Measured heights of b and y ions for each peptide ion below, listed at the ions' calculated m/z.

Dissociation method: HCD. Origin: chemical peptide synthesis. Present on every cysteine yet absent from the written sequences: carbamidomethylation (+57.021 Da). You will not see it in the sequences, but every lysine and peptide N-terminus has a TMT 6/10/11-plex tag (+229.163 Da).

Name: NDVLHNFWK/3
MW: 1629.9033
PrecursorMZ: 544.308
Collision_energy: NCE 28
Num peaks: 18
355.215 20 y3^2+
376.276 310 y1
404.729 599 b5^2+
412.237 30 y4^2+
459.240 180 b2
461.751 999 b6^2+
480.766 260 y5^2+
535.285 500 b7^2+
537.308 20 y6^2+
558.308 190 b3
562.355 679 y2
586.843 80 y7^2+
628.325 50 b8^2+
671.393 569 b4
709.423 400 y3
808.451 90 b5
823.466 340 y4
960.525 20 y5

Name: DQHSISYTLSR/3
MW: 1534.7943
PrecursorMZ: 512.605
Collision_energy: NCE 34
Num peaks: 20
175.119 120 y1
262.151 40 y2
305.661 639 b3^2+
320.177 10 y5^2+
345.197 450 b1
349.177 829 b4^2+
375.235 80 y3
405.719 50 b5^2+
449.235 100 b6^2+
473.256 609 b2
476.283 220 y4
532.280 20 y9^2+
581.291 10 b8^2+
610.315 150 b3
639.346 270 y5
681.349 10 b10^2+
697.347 90 b4
726.378 999 y6
839.462 320 y7
926.494 260 y8

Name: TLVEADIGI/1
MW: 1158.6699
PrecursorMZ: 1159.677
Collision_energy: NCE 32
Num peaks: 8
331.218 200 b1
444.302 340 b2
543.370 340 b3
672.413 400 b4
743.450 170 b5
858.477 999 b6
971.561 210 b7
1028.583 130 b8

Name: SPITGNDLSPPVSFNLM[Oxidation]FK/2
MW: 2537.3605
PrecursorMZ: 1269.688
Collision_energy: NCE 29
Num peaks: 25
317.202 257 b1
376.276 143 y1
523.344 114 y2
527.339 143 b3
628.387 114 b4
670.380 86 y3
685.408 29 b5
712.894 86 y10^2+
783.464 57 y4
799.451 86 b6
897.507 57 y5
914.478 485 b7
1027.562 285 b8
1044.575 57 y6
1111.590 114 y18^2+
1114.594 999 b9
1131.607 143 y7
1327.728 57 y9
1407.768 143 b12
1424.781 742 y10
1494.800 29 b13
1511.813 143 y11
1624.897 143 y12
1755.911 29 b15
1910.988 29 y15

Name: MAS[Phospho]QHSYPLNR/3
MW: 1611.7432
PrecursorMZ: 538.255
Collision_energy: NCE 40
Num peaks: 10
175.119 480 y1
250.153 80 y4^2+
289.162 60 y2
361.211 110 b1
402.246 50 y3
432.248 120 b2
499.299 999 y4
662.362 420 y5
749.394 729 y6
886.453 40 y7

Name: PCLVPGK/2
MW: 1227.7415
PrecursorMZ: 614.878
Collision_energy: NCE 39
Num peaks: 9
376.276 130 y1
433.297 40 y2
487.254 160 b2
530.350 999 y3
600.338 380 b3
629.418 150 y4
699.406 440 b4
742.502 30 y5
902.533 20 y6

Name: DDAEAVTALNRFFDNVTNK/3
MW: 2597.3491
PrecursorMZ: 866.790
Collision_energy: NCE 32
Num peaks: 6
376.276 125 y1
460.224 375 b2
591.366 125 y3
804.478 624 y5
897.947 999 b14^2+
1070.073 125 y17^2+

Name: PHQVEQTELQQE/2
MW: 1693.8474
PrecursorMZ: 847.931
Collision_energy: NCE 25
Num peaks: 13
276.119 549 y2
404.178 320 y3
517.262 230 y4
589.804 519 b8^2+
592.340 140 b3
646.346 549 b9^2+
691.409 230 b4
710.375 999 b10^2+
774.404 989 b11^2+
948.510 180 b6
1178.600 340 b8
1291.684 529 b9
1419.743 190 b10

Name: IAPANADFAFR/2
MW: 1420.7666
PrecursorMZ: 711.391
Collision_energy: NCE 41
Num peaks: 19
175.119 529 y1
322.187 70 y2
343.254 749 b1
393.224 100 y3
414.291 629 b2
511.344 20 b3
540.293 999 y4
582.381 180 b4
655.320 70 y5
696.424 150 b5
726.357 60 y6
767.461 40 b6
840.400 50 y7
882.488 350 b7
911.437 70 y8
1008.490 320 y9
1029.557 40 b8
1079.527 260 y10
1100.594 30 b9

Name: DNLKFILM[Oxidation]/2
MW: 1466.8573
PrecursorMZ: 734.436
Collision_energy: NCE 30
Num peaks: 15
166.053 60 y1
279.137 80 y2
345.197 140 b1
459.240 40 b2
465.295 150 b4^2+
538.829 370 b5^2+
572.324 40 b3
595.371 949 b6^2+
651.913 999 b7^2+
896.548 10 y5
929.582 20 b4
1076.651 20 b5
1123.675 20 y7
1189.734 20 b6
1302.819 10 b7

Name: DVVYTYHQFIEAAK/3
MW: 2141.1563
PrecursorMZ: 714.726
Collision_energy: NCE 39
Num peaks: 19
345.197 240 b1
376.276 779 y1
444.266 350 b2
447.313 639 y2
518.350 749 y3
543.334 629 b3
554.287 480 b7^2+
586.835 70 y8^2+
618.317 889 b8^2+
647.393 999 y4
691.851 250 b9^2+
706.397 549 b4
748.393 60 b10^2+
760.477 649 y5
807.445 869 b5
907.545 639 y6
970.508 879 b6
1035.604 250 y7
1107.567 110 b7

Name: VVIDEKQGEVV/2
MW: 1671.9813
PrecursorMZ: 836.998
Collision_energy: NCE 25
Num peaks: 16
329.239 230 b1
428.307 150 b2
531.277 20 y5
541.391 110 b3
571.863 50 b6^2+
635.892 140 b7^2+
656.418 300 b4
664.403 70 b8^2+
728.924 599 b9^2+
778.458 999 b10^2+
785.461 70 b5
888.535 60 y6
1017.578 210 y7
1132.605 70 y8
1245.689 70 y9
1344.757 100 y10

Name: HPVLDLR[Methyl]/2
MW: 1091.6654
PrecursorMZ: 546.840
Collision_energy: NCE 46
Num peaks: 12
189.135 440 y1
302.219 999 y2
367.229 340 b1
396.234 10 b5^2+
417.246 20 y3
464.282 30 b2
530.330 10 y4
563.350 40 b3
629.398 20 y5
676.434 10 b4
726.451 120 y6
791.461 30 b5